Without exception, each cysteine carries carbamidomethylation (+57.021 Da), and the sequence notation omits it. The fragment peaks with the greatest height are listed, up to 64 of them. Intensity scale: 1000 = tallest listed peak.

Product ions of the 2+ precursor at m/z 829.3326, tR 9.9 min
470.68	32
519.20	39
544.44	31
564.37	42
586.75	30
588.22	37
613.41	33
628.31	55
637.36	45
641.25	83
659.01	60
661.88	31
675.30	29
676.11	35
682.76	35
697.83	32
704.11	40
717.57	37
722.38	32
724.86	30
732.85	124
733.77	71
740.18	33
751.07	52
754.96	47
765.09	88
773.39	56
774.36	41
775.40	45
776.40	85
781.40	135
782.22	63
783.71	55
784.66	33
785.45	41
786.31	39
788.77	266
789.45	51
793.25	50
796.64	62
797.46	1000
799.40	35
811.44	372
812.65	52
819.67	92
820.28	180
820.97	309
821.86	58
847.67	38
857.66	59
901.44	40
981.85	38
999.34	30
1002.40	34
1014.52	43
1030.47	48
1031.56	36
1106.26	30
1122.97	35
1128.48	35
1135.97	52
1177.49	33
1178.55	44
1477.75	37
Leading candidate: ERDEENQEM[Oxidation]SSCK
Certainty: 99%
Mods: oxidation on M9; Formula: C61H100N20O30S2; Matched intensity: 14%; Bonds covered: 7 of 12; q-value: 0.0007; Order not shown by the fragments: R2-E4, S10-K13
Fragment annotation: 820.28: precursor-H2O 2+, 765.09: y12 2+, 641.25: b5-H2O, 773.39: b6, 628.31: y5, 1030.47: b8, 901.44: b7, 1031.56: b8 iso1, 1128.48: y9, 1177.49: b9, 999.34: y8

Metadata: Sample details: run type: standard; material: synthetic tryptic peptide pool. Measured on Orbitrap Fusion ETD (CID). Fragment m/z values are accurate only to about 0.5. Sample: chemically synthesised peptides.